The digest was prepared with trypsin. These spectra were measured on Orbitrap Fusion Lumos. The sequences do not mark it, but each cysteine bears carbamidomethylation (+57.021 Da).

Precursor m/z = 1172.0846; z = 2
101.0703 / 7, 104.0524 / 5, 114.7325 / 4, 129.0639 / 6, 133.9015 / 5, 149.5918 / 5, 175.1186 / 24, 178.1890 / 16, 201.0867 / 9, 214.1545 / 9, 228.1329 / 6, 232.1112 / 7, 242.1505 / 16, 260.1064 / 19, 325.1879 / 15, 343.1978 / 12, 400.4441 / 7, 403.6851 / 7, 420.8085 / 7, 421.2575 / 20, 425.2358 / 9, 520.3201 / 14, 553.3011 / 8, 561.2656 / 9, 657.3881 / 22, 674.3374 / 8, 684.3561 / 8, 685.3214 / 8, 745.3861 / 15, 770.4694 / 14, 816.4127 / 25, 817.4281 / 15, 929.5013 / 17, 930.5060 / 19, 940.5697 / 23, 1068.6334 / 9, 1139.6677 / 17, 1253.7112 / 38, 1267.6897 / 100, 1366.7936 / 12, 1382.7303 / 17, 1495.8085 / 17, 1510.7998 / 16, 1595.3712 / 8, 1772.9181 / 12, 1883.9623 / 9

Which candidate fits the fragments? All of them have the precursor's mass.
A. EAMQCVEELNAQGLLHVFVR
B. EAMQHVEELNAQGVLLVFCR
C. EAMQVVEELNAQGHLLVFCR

Select A (EAMQCVEELNAQGLLHVFVR). b and y ions with a match: 13 for A, 3 for B and 3 for C.

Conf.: very strong, 99%
Assignments: 101.0703 immonium Q, 104.0524 immonium M, 175.1186 y1, 201.0867 b2, 421.2575 y3, 520.3201 y4, 657.3881 y5, 770.4694 y6, 940.5697 y8, 1068.6334 y9, 1139.6677 y10, 1253.7112 y11, 1366.7936 y12, 1495.8085 y13, 1883.9623 y16